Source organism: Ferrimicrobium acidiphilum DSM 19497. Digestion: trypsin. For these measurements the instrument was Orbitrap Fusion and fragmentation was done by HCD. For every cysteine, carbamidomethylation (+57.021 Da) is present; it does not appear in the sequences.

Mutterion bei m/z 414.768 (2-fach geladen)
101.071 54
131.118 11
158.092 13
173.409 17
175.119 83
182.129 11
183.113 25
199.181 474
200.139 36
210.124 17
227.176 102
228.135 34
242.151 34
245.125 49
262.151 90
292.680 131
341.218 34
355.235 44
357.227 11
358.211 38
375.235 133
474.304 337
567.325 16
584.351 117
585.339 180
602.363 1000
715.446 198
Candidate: IIQVLSR - near certain
Mods: none
Formula: C37H69N11O10
From protein: Chaperone protein ClpB (clpB, A0A0D8FVV8)
Protein positions: 178-184
Order taken from the database: none
Peaks accounted for: y1 = 175.119; y2 = 262.151; y3 = 375.235; y4 = 474.304; y5 = 602.363; y6 = 715.446; b2 = 227.176; b3 = 355.235; y1-17 = 158.092; y2-17 = 245.125; y3-18 = 357.227; y3-17 = 358.211; y5-18 = 584.351; y5-17 = 585.339; y5-18^2 = 292.680; a2 = 199.181; QV-28 internal = 200.139; QV internal = 228.135; IQ internal = 242.151; IQV internal = 341.218; imm(Q) = 101.071